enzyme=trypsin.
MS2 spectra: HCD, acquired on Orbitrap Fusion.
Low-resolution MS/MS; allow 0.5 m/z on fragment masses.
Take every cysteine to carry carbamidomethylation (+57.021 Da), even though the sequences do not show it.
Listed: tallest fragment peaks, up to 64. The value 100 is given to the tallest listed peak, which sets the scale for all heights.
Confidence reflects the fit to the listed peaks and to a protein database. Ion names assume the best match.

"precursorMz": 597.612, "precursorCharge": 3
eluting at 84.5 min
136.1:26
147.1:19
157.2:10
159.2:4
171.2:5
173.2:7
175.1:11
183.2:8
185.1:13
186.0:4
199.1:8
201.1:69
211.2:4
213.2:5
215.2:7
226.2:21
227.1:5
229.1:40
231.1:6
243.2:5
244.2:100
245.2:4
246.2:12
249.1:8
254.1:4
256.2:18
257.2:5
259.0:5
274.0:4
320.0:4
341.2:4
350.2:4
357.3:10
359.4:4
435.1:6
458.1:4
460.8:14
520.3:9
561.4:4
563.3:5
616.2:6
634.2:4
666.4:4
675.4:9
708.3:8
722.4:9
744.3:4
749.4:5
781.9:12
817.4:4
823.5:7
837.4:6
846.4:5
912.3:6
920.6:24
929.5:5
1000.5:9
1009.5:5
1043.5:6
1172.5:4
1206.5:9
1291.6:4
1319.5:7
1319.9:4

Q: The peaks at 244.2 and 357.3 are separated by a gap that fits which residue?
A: The peaks are 113.1 apart, matching leucine or isoleucine (L/I) with residue mass 113.1.

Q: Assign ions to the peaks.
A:
147.1: y1
244.2: y2
357.3: y3
520.3: y4
929.5: y7
1000.5: y8
708.3: y12^2+
781.9: y13^2+
846.4: y14^2+
229.1: b2
226.2: y2-18
837.4: y14-18^2+
211.2: b2-18
201.1: a2
136.1: imm Y

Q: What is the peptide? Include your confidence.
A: VEFGDDKADYMYLPK [0.99]

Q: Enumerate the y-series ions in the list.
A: y1, y2, y3, y4, y7, y8, y12, y13 and y14.

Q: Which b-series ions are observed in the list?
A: b2.